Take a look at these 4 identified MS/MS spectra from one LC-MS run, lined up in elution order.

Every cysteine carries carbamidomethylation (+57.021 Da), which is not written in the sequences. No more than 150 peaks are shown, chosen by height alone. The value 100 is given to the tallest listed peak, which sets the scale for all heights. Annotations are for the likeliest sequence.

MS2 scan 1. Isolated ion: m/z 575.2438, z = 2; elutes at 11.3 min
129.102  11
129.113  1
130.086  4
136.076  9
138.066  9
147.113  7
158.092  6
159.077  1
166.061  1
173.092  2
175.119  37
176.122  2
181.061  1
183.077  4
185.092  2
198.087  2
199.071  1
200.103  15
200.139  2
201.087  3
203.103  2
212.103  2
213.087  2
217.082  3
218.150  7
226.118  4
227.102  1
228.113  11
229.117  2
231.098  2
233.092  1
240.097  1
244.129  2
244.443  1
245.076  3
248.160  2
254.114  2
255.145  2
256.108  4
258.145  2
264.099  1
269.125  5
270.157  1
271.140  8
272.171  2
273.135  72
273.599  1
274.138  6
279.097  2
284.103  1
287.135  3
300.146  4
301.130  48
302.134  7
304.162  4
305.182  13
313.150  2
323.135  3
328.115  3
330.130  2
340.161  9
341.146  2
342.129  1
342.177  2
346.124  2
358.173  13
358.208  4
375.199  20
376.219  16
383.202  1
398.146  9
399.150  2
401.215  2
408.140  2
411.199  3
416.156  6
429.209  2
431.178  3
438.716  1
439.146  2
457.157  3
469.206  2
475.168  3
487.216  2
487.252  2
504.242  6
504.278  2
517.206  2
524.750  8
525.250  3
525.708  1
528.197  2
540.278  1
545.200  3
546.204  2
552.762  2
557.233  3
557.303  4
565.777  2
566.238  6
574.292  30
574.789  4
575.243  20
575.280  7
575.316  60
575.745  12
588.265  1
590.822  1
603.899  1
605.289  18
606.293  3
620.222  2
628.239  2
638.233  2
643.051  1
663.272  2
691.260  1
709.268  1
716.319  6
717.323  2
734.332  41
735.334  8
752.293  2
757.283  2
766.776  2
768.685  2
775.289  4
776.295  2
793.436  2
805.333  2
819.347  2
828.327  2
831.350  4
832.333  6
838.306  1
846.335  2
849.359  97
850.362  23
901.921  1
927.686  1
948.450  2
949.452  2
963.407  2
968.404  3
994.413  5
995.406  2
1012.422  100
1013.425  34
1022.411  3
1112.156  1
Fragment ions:
y1 +R: 175.119
y2 +E: 304.162
y3 +A: 375.199
y4 +E: 504.242
y5 +T: 605.289
y6 +E: 734.332
y7 +D: 849.359
y8 +Y: 1012.422
b2 +HY: 301.130
b3 +D: 416.156
b4 +E: 545.200
b6 +TE: 775.289
y1-NH3: 158.092
y2-NH3: 287.135
y3-NH3: 358.173
y4-NH3: 487.216
y5-NH3: 588.265
y6-H2O: 716.319
y7-H2O: 831.350
y7-NH3: 832.333
y8-H2O: 994.413
b3-H2O: 398.146
b4-H2O^2: 264.099
b5-H2O: 628.239
b6-H2O: 757.283
a2: 273.135
a4: 517.206
p-H2O^2: 566.238
p^2: 575.243
int. EA-CO: 173.092
int. EA-H2O: 183.077
int. EA: 201.087
int. ET-CO: 203.103
int. ET-H2O: 213.087
int. DE-CO: 217.082
int. ET: 231.098
int. DE: 245.076
int. YD: 279.097
int. TEA: 302.134
int. DET-H2O: 328.115
int. EAE: 330.130
int. DET: 346.124
int. YDE: 408.140
int. ETEA: 431.178
int. DETE: 475.168
immonium R: 129.113
immonium Y: 136.076
y1 M+1: 176.122
a2 M+1: 274.138
b3-H2O M+1: 399.150
b4 M+1: 546.204
p^2 M+1: 575.745
y5 M+1: 606.293
y6-H2O M+1: 717.323
y6 M+1: 735.334
b6 M+1: 776.295
y7 M+1: 850.362
y8 M+1: 1013.425
Interpretation: HYDETEAER
Assignment confidence: 99%
Modifications: none
Formula: C47H68N14O20
Precursor mass error: -0.3 ppm
Protein: Neuroguidin (NGDN, Q8NEJ9)
Protein's organism: Homo sapiens

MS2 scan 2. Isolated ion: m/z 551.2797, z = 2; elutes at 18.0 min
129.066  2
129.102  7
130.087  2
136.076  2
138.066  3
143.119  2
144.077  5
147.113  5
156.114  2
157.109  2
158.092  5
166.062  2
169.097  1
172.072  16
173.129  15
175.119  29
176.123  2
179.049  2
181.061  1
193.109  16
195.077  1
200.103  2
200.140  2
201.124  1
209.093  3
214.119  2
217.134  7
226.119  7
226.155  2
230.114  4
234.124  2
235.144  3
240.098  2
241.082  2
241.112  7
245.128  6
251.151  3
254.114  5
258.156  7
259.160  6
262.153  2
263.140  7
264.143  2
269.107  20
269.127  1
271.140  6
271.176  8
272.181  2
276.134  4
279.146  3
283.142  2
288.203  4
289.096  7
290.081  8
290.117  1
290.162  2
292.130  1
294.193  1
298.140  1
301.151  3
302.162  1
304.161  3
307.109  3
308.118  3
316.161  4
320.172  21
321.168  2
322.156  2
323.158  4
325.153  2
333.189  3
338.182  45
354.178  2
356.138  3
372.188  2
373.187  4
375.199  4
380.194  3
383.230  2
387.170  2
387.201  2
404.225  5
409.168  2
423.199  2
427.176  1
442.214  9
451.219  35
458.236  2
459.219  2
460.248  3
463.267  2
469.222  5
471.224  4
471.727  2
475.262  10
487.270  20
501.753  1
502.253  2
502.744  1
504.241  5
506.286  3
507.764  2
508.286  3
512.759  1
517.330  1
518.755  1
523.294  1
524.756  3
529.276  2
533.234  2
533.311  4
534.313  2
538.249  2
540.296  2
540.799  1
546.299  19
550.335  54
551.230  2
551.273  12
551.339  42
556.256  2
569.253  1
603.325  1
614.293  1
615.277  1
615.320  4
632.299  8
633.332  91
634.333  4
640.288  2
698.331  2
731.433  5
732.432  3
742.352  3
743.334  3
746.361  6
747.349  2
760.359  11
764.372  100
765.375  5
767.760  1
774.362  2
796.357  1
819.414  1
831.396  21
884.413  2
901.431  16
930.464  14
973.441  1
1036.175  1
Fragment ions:
y1 +R: 175.119
y2 +S: 262.153
y3 +A: 333.189
y4 +A: 404.225
y5 +A: 475.262
y6 +A: 546.299
y7 +S: 633.332
y8 +M: 764.372
y9 +H: 901.431
y9^2: 451.219
y10^2 +L: 507.764
b2 +SL: 201.124
b3 +H: 338.182
b4 +M: 469.222
b5 +S: 556.256
b7 +AA: 698.331
y1-H2O: 157.109
y1-NH3: 158.092
y3-NH3: 316.161
y4-NH3: 387.201
y5-NH3: 458.236
y6-NH3: 529.276
y7-H2O: 615.320
y8-H2O: 746.361
y8-NH3: 747.349
y9-H2O^2: 442.214
b3-H2O: 320.172
b5-H2O: 538.249
a2: 173.129
p^2: 551.273
int. AAA: 214.119
int. SAA: 230.114
int. HM-CO: 241.112
int. LH: 251.151
int. HM: 269.107
int. MSA: 290.117
int. SAAA: 301.151
int. HMS: 356.138
int. HMSA: 427.176
y1 M+1: 176.123
y7 M+1: 634.333
y8 M+1: 765.375
Interpretation: SLHMSAAAASR
Assignment confidence: 99%
Modifications: none
Formula: C44H76N16O15S
Precursor mass error: +4.7 ppm

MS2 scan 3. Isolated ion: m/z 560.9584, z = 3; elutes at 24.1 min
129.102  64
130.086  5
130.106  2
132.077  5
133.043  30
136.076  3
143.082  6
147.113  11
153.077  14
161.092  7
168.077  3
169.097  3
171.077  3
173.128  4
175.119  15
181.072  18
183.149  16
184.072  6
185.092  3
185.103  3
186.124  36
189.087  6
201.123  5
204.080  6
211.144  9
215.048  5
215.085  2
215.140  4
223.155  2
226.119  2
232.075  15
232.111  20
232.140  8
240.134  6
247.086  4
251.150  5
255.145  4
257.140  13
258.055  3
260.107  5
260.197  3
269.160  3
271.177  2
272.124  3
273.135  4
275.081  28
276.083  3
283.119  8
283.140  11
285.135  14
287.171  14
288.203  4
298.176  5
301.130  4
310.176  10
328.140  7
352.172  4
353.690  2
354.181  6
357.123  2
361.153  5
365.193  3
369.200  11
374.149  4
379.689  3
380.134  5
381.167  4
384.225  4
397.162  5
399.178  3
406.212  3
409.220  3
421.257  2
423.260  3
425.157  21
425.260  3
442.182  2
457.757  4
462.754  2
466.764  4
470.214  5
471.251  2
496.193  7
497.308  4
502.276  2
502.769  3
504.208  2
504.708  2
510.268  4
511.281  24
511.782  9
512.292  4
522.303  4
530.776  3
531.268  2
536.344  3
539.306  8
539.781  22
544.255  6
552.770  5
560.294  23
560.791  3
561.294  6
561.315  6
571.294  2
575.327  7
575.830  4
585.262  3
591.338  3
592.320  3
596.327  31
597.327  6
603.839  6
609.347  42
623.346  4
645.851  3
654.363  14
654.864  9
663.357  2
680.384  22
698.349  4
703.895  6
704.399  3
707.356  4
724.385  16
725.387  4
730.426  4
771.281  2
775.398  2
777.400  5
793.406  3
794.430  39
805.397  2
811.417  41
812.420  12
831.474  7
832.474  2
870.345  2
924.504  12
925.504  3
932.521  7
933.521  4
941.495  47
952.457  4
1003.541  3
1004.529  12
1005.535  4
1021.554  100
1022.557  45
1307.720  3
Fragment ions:
y1 +R: 175.119
y2 +G: 232.140
y3 +H: 369.200
y3^2: 185.103
y5 +GI: 539.306
y6 +G: 596.327
y7 +Q: 724.385
y8 +S: 811.417
y8^2: 406.212
y9 +I: 924.504
y9^2: 462.754
y10 +P: 1021.554
y10^2: 511.281
y11^2 +K: 575.327
y12^2 +G: 603.839
y13 +T: 1307.720
y13^2: 654.363
y14^2 +V: 703.895
b2 +[Carbamyl]-AC: 275.081
b3 +V: 374.149
y3-NH3: 352.172
y7-NH3: 707.356
y7-NH3^2: 354.181
y8-H2O: 793.406
y10-H2O: 1003.541
y10-NH3: 1004.529
y10-H2O^2: 502.276
y10-NH3^2: 502.769
y13-NH3^2: 645.851
y15-NH3^2: 775.398
a2: 247.086
int. TGK-H2O: 269.160
int. TGK: 287.171
int. PIS: 298.176
int. CVT: 361.153
int. GGIH: 365.193
int. TGKP: 384.225
immonium C(cam): 133.043
b2 M+1: 276.083
y10^2 M+1: 511.782
y11^2 M+1: 575.830
y6 M+1: 597.327
y13^2 M+1: 654.864
y14^2 M+1: 704.399
y7 M+1: 725.387
y8 M+1: 812.420
y9 M+1: 925.504
y10-NH3 M+1: 1005.535
y10 M+1: 1022.557
Interpretation: [Carbamyl]-ACVTGKPISQGGIHGR
Assignment confidence: 99%
Modifications: carbamylation on the N-terminus
Formula: C69H117N25O22S
Precursor mass error: +0.5 ppm

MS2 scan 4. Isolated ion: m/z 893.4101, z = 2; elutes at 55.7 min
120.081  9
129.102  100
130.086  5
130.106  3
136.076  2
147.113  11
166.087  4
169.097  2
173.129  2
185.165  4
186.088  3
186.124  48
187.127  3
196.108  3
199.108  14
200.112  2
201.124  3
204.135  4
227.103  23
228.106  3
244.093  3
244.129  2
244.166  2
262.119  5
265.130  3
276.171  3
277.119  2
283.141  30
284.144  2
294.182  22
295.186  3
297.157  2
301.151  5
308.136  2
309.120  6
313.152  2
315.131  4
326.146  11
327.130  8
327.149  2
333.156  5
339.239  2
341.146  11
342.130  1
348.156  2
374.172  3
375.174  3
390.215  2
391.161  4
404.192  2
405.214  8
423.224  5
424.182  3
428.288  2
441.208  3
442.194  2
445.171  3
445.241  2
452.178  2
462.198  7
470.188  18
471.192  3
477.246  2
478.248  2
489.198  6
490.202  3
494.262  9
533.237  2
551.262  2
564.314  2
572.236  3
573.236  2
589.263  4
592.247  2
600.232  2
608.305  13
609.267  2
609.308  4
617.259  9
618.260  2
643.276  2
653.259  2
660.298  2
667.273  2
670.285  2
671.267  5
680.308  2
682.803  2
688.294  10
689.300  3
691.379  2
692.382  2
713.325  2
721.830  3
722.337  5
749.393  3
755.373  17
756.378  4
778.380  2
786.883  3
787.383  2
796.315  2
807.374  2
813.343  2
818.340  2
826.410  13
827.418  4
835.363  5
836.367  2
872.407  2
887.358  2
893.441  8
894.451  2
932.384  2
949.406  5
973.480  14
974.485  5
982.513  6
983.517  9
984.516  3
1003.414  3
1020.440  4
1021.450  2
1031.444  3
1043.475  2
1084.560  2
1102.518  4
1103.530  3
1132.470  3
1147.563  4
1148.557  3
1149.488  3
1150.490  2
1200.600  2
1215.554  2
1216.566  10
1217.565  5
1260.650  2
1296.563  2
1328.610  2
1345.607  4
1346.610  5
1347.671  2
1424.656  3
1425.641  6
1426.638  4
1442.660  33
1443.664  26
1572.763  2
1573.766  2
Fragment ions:
y1 +K: 147.113
y2 +F: 294.182
y3 +E: 423.224
y4 +A: 494.262
y5 +N: 608.305
y6 +F: 755.373
y7 +A: 826.410
y8 +F: 973.480
y9 +E: 1102.518
y10 +N: 1216.566
y11 +E: 1345.607
y12 +P: 1442.660
y12^2: 721.830
b4: 441.208
b7 +ENE: 813.343
b9 +FA: 1031.444
y1-H2O: 129.102
y1-NH3: 130.086
y2-H2O: 276.171
y3-H2O: 405.214
y12-H2O: 1424.656
y12-NH3: 1425.641
y12-NH3^2: 713.325
b3-H2O: 326.146
b3-NH3: 327.130
b4-NH3: 424.182
b6-NH3: 667.273
b7-NH3: 796.315
int. NAE: 315.131
int. AFN: 333.156
int. PEN: 341.146
int. EFA: 348.156
int. NEF: 391.161
int. AFNA: 404.192
int. NEFA: 462.198
int. PENE: 470.188
int. PENEF: 617.259
int. PENEFA: 688.294
immonium F: 120.081
y1-H2O M+1: 130.106
y2 M+1: 295.186
b3-H2O M+1: 327.149
int. PENE M+1: 471.192
y5 M+1: 609.308
int. PENEF M+1: 618.260
int. PENEFA M+1: 689.300
y12^2 M+1: 722.337
y6 M+1: 756.378
y7 M+1: 827.418
y8 M+1: 974.485
y9 M+1: 1103.530
y10 M+1: 1217.565
y11 M+1: 1346.610
y12-NH3 M+1: 1426.638
y12 M+1: 1443.664
Interpretation: [Carbamyl]-DGKPENEFAFNAEFK
Assignment confidence: 99%
Modifications: carbamylation on the N-terminus
Formula: C80H112N20O27
Precursor mass error: +2.8 ppm
Protein: Inorganic pyrophosphatase (PPA1, Q15181)
Protein's organism: Homo sapiens
Likely co-fragmented peptide: VLPEFDTPGHTLSWGK, charge 2, m/z 892.46; its peaks: y2 204.135, y3 390.215, y4 477.246, y6 691.379, y9 982.513

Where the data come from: Organism(s): Homo sapiens. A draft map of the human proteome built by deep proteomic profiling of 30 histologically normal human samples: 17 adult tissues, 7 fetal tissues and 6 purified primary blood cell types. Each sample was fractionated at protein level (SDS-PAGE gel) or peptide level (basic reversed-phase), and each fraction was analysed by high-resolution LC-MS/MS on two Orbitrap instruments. MS2 fragmentation method: HCD.